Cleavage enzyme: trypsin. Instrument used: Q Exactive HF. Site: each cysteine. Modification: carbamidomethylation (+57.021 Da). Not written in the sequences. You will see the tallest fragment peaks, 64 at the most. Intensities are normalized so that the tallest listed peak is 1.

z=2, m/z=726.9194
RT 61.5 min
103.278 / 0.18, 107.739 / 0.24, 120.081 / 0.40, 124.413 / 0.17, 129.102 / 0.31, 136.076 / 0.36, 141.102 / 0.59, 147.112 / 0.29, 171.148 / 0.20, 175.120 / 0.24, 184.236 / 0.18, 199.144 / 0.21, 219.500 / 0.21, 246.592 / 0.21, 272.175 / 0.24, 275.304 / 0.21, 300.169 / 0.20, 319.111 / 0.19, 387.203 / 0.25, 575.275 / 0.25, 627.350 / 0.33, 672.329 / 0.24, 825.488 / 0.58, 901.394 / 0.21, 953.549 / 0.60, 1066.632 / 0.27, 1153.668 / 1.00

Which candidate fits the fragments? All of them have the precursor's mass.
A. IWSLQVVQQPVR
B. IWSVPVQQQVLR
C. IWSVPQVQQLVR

A fits best. The matched b and y ions number 8 for A, 5 for B and 5 for C.

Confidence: near certain, 99%
Peaks accounted for:
1153.668 → y10
953.549 → y8
825.488 → y7
627.350 → y5
1066.632 → y9
387.203 → b3
175.120 → y1
272.175 → a2
199.144 → internal VV
300.169 → b2
171.148 → internal VV-CO